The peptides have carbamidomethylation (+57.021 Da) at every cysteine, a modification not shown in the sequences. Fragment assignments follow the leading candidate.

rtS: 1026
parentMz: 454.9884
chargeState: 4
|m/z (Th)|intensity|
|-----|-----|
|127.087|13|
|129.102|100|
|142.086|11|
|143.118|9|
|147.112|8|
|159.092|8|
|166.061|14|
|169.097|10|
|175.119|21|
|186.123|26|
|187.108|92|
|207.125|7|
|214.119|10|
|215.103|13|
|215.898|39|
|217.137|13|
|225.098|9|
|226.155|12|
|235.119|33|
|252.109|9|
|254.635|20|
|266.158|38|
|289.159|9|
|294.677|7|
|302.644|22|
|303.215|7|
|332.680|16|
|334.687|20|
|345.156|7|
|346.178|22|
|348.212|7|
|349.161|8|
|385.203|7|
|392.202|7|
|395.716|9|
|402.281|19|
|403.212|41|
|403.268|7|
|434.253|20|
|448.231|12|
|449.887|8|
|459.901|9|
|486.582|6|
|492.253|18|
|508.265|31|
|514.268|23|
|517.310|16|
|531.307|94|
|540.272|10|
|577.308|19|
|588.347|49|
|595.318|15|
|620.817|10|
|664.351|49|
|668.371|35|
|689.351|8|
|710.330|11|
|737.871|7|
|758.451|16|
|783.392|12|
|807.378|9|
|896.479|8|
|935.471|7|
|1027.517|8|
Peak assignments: 147.11: y1 | 303.22: y2 | 434.25: y3 | 531.31: y4 | 266.16: y4^2+ | 668.37: y5 | 334.69: y5^2+ | 783.39: y6 | 392.20: y6^2+ | 896.48: y7 | 1027.52: y8 | 514.27: y8^2+ | 620.82: y10^2+ | 689.35: y11^2+ | 459.90: y11^3+ | 737.87: y12^2+ | 492.25: y12^3+ | 215.10: b2 | 577.31: b5 | 289.16: b5^2+ | 346.18: b6^2+ | 395.72: b7^2+ | 129.10: y1-H2O | 187.11: a2 | 186.12: internal-NV-CO | 207.13: internal-PH-CO | 214.12: internal-NV | 226.16: internal-KP | 235.12: internal-PH | 252.11: internal-HN | 349.16: internal-PHN | 385.20: internal-PMR | 448.23: internal-PHNV
Interpretation: DVKPHNVMIDHPMRK
Confidence: 99%
Competing matches: -
Formula: C78H129N25O21S2
Precursor error: +0.5 ppm
Explained intensity: 58%
Protein match: non-specific serine/threonine protein kinase (EmuJ_000457900, A0A068XY46)
Location: 154-168
Organism: Echinococcus multilocularis
Order not shown by the fragments: D1-V2
Likely also present: RHVDVGIADKVR [z=3] - 175.12: y1 | 402.28: y3 | 508.27: b4 | 517.31: y4 | 588.35: y5 | 664.35: b6 | 758.45: y7

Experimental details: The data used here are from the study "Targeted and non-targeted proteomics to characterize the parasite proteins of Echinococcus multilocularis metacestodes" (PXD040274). Origin (species): Echinococcus multilocularis. Sample conditions: material: metacestode vesicle tissue; method: nanoLC C18, Q Exactive, data-dependent label-free. The protease used was trypsin. Fragmentation by HCD.